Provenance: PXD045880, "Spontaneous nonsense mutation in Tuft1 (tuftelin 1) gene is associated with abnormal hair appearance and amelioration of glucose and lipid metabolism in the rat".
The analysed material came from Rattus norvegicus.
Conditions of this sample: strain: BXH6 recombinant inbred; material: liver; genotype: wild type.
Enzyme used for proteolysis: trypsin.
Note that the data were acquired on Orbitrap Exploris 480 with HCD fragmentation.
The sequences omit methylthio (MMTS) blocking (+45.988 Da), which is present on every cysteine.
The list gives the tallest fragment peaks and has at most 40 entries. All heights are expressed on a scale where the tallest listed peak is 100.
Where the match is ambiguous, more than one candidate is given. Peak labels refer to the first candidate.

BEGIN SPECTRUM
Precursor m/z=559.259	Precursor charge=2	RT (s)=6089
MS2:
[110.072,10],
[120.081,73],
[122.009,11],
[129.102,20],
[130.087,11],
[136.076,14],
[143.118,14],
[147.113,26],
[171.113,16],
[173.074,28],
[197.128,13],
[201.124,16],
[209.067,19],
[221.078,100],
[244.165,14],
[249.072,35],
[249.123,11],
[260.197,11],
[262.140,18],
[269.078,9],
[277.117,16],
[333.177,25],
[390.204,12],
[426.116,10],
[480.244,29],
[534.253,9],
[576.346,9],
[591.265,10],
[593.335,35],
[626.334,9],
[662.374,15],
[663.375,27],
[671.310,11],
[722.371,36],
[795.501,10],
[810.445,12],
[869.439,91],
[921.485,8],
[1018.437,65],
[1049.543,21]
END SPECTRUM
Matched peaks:
y1: 147.113
y2: 262.140
y3: 333.177
y4: 480.244
y5: 593.335
y6: 722.371
y7: 869.439
y8: 1018.437
b2: 249.072
y1-H2O: 129.102
y1-NH3: 130.087
a2: 221.078
internal FE-CO: 249.123
internal FE: 277.117
internal FEL: 390.204
internal CFE: 426.116
Imm-F: 120.081
Peptide call: VCFELFADK, probability 99%
PTMs: only the fixed ones | Formula: C51H76N10O14S2 | Calculated monoisotopic mass: 1116.4984 Da | Intensity explained: 66% | Precursor neutral mass: 1116.503 Da | Residues whose order the peaks leave open: none